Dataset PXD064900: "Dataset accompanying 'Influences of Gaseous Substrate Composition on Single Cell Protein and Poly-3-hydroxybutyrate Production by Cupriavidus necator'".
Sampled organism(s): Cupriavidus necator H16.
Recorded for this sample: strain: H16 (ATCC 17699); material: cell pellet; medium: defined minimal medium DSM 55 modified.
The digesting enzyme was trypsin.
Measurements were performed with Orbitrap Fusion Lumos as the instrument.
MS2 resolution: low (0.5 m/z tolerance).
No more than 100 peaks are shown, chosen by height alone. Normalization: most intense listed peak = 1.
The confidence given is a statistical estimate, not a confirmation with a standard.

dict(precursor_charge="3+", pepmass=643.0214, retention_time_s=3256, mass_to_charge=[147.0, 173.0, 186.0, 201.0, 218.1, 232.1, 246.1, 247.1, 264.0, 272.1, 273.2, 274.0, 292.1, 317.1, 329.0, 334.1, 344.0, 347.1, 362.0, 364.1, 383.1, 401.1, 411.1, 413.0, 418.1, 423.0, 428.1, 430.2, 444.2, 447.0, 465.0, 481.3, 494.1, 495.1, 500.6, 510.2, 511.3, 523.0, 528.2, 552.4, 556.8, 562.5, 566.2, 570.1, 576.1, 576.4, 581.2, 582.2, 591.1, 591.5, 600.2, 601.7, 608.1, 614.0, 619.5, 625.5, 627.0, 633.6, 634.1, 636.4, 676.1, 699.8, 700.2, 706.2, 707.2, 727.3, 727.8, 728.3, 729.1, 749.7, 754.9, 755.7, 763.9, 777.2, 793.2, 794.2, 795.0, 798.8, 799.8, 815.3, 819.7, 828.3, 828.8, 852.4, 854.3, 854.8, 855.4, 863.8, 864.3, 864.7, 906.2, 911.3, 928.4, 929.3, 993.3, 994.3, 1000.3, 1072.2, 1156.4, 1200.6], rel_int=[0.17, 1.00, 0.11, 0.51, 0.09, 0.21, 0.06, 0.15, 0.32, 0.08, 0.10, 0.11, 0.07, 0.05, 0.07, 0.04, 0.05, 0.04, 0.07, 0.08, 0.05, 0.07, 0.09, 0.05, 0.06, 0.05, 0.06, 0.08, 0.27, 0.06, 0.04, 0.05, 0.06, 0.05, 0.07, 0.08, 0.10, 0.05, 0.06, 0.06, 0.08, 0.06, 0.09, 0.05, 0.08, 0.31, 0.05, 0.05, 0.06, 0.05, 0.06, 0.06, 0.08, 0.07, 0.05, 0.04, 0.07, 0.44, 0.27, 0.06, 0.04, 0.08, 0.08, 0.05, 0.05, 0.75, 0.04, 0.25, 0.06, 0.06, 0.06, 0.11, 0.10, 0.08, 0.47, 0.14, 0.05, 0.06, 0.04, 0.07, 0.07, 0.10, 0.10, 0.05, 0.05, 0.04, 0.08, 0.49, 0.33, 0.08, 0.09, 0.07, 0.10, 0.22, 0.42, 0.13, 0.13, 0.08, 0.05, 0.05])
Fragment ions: 147.0 y1 | 218.1 y2 | 317.1 y3 | 430.2 y4 | 727.3 y7 | 364.1 y7(2+) | 699.8 y14(2+) | 763.9 y15(2+) | 828.3 y16(2+) | 863.8 y17(2+) | 576.4 y17(3+) | 201.0 b2 | 272.1 b3 | 401.1 b4 | 928.4 b9 | 1072.2 b11 | 1200.6 b12 | 383.1 b4-18 | 511.3 b5-18 | 173.0 a2 | 855.4 y8 or b17(2+)
Ranked matches:
1. SIAEQKAAESGKPAEIVAK, 99%
Mods: none
Calculated monoisotopic mass: 1926.0422 Da
Share of listed intensity explained: 36%
Backbone bonds with an ion: 11 of 18
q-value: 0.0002
Source protein: Elongation factor Ts (tsf, Q0KA17)
Location: 202-220
Residues the ladder does not order: S1-I2, K6-E9, S10-G11, P13-E15